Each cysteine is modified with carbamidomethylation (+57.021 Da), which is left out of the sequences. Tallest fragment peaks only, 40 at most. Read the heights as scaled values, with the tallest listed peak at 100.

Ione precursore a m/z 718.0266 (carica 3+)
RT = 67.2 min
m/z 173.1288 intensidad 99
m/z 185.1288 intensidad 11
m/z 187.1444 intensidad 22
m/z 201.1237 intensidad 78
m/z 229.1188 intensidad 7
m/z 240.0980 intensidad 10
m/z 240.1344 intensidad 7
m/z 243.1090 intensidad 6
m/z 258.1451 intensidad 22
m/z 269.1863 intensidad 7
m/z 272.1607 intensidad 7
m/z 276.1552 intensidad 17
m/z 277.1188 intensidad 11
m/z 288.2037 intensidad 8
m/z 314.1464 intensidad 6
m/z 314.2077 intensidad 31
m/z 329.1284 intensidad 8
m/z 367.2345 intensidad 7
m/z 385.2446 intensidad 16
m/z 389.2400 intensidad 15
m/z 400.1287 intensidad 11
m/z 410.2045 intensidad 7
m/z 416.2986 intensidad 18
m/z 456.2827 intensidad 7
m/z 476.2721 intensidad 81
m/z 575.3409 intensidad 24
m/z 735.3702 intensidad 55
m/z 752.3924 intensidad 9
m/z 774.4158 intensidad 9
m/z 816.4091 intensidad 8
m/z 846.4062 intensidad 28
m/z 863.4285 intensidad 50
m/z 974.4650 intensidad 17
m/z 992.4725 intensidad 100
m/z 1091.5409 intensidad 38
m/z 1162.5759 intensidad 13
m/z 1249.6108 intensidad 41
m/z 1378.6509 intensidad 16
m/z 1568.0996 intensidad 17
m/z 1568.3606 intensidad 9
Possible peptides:
1. SLLAAGNFESAVEQCVSLEK: 0.99
Chemical formula: C92H150N24O33S | Precursor error: +2.9 ppm | Cleavages seen: 15 of 19 | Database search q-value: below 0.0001 | Organism: Schistosoma mansoni | Order taken from the database: S1-L2, G6-F8, E19-K20
Ions assigned:
mz,ion
276.1552,y2
389.2400,y3
476.2721,y4
575.3409,y5
735.3702,y6
863.4285,y7
992.4725,y8
1091.5409,y9
1162.5759,y10
1249.6108,y11
1378.6509,y12
201.1237,b2
314.2077,b3
385.2446,b4
456.2827,b5
774.4158,b8
258.1451,y2-H2O
846.4062,y7-NH3
974.4650,y8-H2O
367.2345,b4-H2O
173.1288,a2
185.1288,int. LA
229.1188,int. VE
243.1090,int. AGN
277.1188,int. FE
314.1464,int. AAGN

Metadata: The sample material stems from Schistosoma mansoni. Conditions of this sample: material: esophageal fragment; time: adult, 45 days after mouse infection. Digested with trypsin.